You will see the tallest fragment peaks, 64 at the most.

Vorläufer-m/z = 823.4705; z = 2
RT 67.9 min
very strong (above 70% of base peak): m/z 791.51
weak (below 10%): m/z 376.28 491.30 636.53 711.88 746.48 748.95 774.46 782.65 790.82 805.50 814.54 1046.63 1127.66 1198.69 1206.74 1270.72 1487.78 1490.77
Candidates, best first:
- [TMT6plex]-AM[Oxidation]APQQGLLDK[TMT6plex] [90%]
PTMs: a TMT 6/10/11-plex tag on the N-terminus, oxidation on M2 and a TMT 6/10/11-plex tag on K11
Molecular formula: C66[13C]8H126N16[15N]2O21S
Calculated monoisotopic mass: 1644.9275 Da
Share of listed intensity explained: 9%
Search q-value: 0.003
Protein: Zinc finger MYM-type protein 4 (ZMYM4, Q5VZL5)
Precursor neutral mass: 1644.926 Da
Residues the ladder does not order: A1-D10
Interpreted peaks: 376.28 = y1, 814.54 = precursor-H2O++, 1270.72 = b10

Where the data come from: Sample organism: Homo sapiens. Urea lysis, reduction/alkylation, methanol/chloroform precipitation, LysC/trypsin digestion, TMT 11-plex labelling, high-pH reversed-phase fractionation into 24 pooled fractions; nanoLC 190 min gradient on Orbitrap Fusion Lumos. Digestion of the proteins employed trypsin. MS instrument: Orbitrap Fusion Lumos | fragmentation: CID. MS2 resolution: low (0.5 m/z tolerance).